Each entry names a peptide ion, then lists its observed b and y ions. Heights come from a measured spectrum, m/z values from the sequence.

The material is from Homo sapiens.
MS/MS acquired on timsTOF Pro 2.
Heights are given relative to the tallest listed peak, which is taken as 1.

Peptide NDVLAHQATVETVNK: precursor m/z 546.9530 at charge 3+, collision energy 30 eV
230.077:0.37 <b2>
461.272:0.61 <y4>
513.267:0.69 <b5>
563.796:0.80 <y10++>
590.314:0.64 <y5>
599.315:0.69 <y11++>
650.326:0.37 <b6>
655.857:0.63 <y12++>
689.383:0.11 <y6>
762.904:1.00 <y14++>
790.430:0.68 <y7>
861.468:0.25 <y8>

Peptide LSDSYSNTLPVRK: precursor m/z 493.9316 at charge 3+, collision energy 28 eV
499.335:0.46 <y4>
539.306:0.74 <y9++>
612.419:0.34 <y5>
640.336:1.00 <y11++>
683.852:0.49 <y12++>
713.467:0.62 <y6>
827.510:0.34 <y7>
914.542:0.45 <y8>

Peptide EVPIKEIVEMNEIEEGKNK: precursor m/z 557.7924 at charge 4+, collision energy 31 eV
389.251:0.85 <y3>
405.242:0.71 <b7++>
446.272:0.57 <y4>
530.767:0.67 <y9++>
567.350:0.48 <b5>
575.315:0.65 <y5>
596.287:0.90 <y10++>
660.809:0.43 <y11++>
696.393:0.72 <b6>
704.357:1.00 <y6>
706.361:0.36 <b12++>
710.343:0.71 <y12++>
809.477:0.59 <b7>
817.441:0.54 <y7>
831.406:0.50 <y14++>
946.484:0.32 <y8>
951.996:0.73 <y16++>
1060.527:0.32 <y9>
1191.567:0.45 <y10>
1320.610:0.35 <y11>

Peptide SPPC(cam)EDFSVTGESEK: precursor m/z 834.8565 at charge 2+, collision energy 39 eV
276.155:0.80 <y2>
282.145:0.83 <b3>
363.187:0.41 <y3>
442.175:0.93 <b4>
571.218:0.56 <b5>
650.299:0.79 <y6>
686.245:0.35 <b6>
749.368:0.84 <y7>
833.313:1.00 <b7>
836.400:0.53 <y8>
1019.414:0.41 <b9>
1098.495:0.37 <y10>
1227.538:0.48 <y11>
1387.568:0.57 <y12>
1484.621:0.59 <y13>

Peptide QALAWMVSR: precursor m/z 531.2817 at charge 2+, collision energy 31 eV
262.151:0.34 <y2>
313.187:0.48 <b3>
361.219:0.55 <y3>
384.224:0.20 <b4>
492.260:0.61 <y4>
678.339:0.81 <y5>
701.344:0.14 <b6>
749.376:1.00 <y6>
862.460:0.62 <y7>
933.497:0.29 <y8>

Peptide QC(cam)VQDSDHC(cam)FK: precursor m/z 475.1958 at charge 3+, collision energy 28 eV
388.165:0.30 <b3>
454.212:0.44 <y3>
591.271:1.00 <y4>
706.298:0.41 <y5>
793.330:0.40 <y6>
908.357:0.36 <y7>

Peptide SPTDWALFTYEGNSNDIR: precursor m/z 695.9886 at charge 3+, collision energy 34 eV
288.203:0.26 <y2>
401.167:0.44 <b4>
517.273:1.00 <y4>
587.246:0.79 <b5>
604.305:0.57 <y5>
658.283:0.42 <b6>
658.299:0.97 <y11++>
718.348:0.47 <y6>
771.367:0.53 <b7>
775.369:0.61 <y7>
904.412:0.43 <y8>
918.436:0.29 <b8>
1019.483:0.26 <b9>
1067.475:0.61 <y9>

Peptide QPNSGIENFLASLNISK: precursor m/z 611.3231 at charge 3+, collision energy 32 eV
347.229:0.35 <y3>
461.272:0.27 <y4>
574.356:0.38 <y5>
597.299:0.51 <b6>
661.388:0.40 <y6>
726.342:0.31 <b7>
732.425:1.00 <y7>
840.385:0.25 <b8>
845.509:0.16 <y8>
852.452:0.44 <y16++>
987.453:0.28 <b9>

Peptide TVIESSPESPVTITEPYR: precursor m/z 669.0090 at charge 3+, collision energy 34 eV
314.207:0.50 <b3>
435.235:0.49 <y3>
530.282:0.68 <b5>
564.278:1.00 <y4>
581.809:0.88 <y10++>
617.314:0.42 <b6>
665.325:0.62 <y5>
714.367:0.61 <b7>
738.372:0.06 <y13++>
778.409:0.71 <y6>
879.457:0.38 <y7>
930.441:0.82 <b9>
978.525:0.58 <y8>
1027.494:0.46 <b10>
1075.578:0.55 <y9>

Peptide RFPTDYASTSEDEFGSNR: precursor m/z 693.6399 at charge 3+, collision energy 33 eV
390.687:1.00 <b6++>
433.215:0.60 <y4>
580.284:0.91 <y5>
617.304:0.66 <b5>
685.797:0.92 <b12++>
709.326:0.45 <y6>
780.367:0.37 <b6>
824.353:0.23 <y7>
895.879:0.90 <b16++>
938.437:0.41 <b8>
953.396:0.48 <y8>
1126.516:0.44 <b10>
1141.476:0.44 <y10>

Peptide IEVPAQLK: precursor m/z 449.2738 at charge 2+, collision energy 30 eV
243.134:0.39 <b2>
260.197:0.25 <y2>
388.255:0.25 <y3>
459.293:0.32 <y4>
556.345:1.00 <y5>
638.351:0.19 <b6>
655.414:0.54 <y6>
784.456:0.23 <y7>

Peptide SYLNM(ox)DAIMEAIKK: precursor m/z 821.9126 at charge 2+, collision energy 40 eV
275.208:1.00 <y2>
459.329:0.47 <y4>
478.230:0.76 <b4>
588.372:0.64 <y5>
719.412:0.59 <y6>
832.496:0.64 <y7>
903.533:0.75 <y8>
924.413:0.43 <b8>
1165.596:0.40 <y10>
1184.496:0.44 <b10>
1279.638:0.58 <y11>

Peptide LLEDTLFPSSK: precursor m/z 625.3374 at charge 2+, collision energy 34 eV
227.175:0.90 <b2>
321.177:0.82 <y3>
356.218:0.72 <b3>
418.230:0.84 <y4>
565.298:0.85 <y5>
572.293:0.14 <b5>
678.382:0.46 <y6>
685.377:0.52 <b6>
779.430:1.00 <y7>
894.457:0.79 <y8>
1023.499:0.84 <y9>
1136.583:0.87 <y10>

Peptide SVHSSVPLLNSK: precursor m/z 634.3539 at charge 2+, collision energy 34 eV
234.145:0.18 <y2>
324.167:0.39 <b3>
348.188:0.17 <y3>
411.199:0.41 <b4>
461.272:0.58 <y4>
498.231:0.14 <b5>
574.356:0.06 <y5>
597.299:0.52 <b6>
671.409:1.00 <y6>
694.352:0.09 <b7>
770.477:0.52 <y7>
807.436:0.17 <b8>
857.509:0.31 <y8>
920.520:0.10 <b9>
944.541:0.67 <y9>
1034.563:0.19 <b10>
1081.600:0.07 <y10>
1121.595:0.04 <b11>